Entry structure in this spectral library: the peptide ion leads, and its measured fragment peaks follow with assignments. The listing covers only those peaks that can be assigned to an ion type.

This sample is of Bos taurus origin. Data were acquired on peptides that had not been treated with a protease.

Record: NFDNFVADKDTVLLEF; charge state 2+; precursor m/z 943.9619
<peaks>
1366.622 <999> b12
1267.553 <747> b11
277.117 <698> y2-18
1479.705 <622> b13
1348.603 <470> b12-18
243.133 <379> LE internal
638.254 <322> b5
234.123 <317> a2
1338.630 <221> a12
262.117 <203> b2
737.323 <198> b6
1166.507 <189> b10
1150.591 <180> y10
295.127 <177> y2
377.144 <171> b3
120.080 <151> imm(F)
1592.785 <148> b14
491.186 <137> b4
1461.704 <135> b13-18
720.295 <131> b6-17
215.138 <130> LE-28 internal
166.085 <121> y1
621.227 <115> b5-17
227.175 <110> LL internal
1625.792 <98> y14
199.180 <94> LL-28 internal
356.217 <86> LLE internal
</peaks>
Confidence: very high

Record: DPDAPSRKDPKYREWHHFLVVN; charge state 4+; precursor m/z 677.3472
<peaks>
2475.224 <999> b20
2376.156 <741> b19
2574.291 <362> b21
2263.075 <345> b18
2447.229 <225> a20
982.457 <159> b9
2494.268 <137> y20
133.061 <127> y1
2116.008 <121> b17
2591.317 <106> y21
2308.206 <103> y18
1724.897 <93> y13
232.129 <58> y2
1707.877 <56> y13-17
2291.174 <53> y18-17
2546.303 <47> a21
867.429 <39> b8
2348.166 <37> a19
1978.947 <30> b16
328.113 <28> b3
185.092 <23> a2
213.087 <16> b2
</peaks>
Confidence: very high

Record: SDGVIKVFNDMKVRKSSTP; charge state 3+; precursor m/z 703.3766
<peaks>
2108.109 <999> prec
1993.047 <267> b18
1749.962 <156> y15
1975.039 <137> b18-18
1636.879 <120> y14
1906.048 <114> y17
1508.784 <53> y13
1965.057 <50> a18
1033.578 <47> y9
116.070 <44> y1
1409.716 <33> y12
1075.537 <29> b10
260.087 <25> b3
359.154 <24> b4
2021.075 <24> y18
331.160 <16> a4
1873.987 <16> b17-18
1892.003 <15> b17
774.445 <12> y7
699.401 <12> b7
1717.938 <10> b15
</peaks>
Confidence: very high

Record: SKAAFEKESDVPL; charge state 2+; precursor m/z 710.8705
<peaks>
1192.579 <999> b11
229.154 <751> y2
1164.582 <192> a11
1093.512 <167> b10
216.133 <70> b2
1205.602 <59> y11
120.080 <47> imm(F)
1289.633 <40> b12
1174.574 <37> b11-18
762.413 <34> b7
559.268 <23> y10-17^2
505.276 <22> b5
634.317 <21> b6
</peaks>
Confidence: very high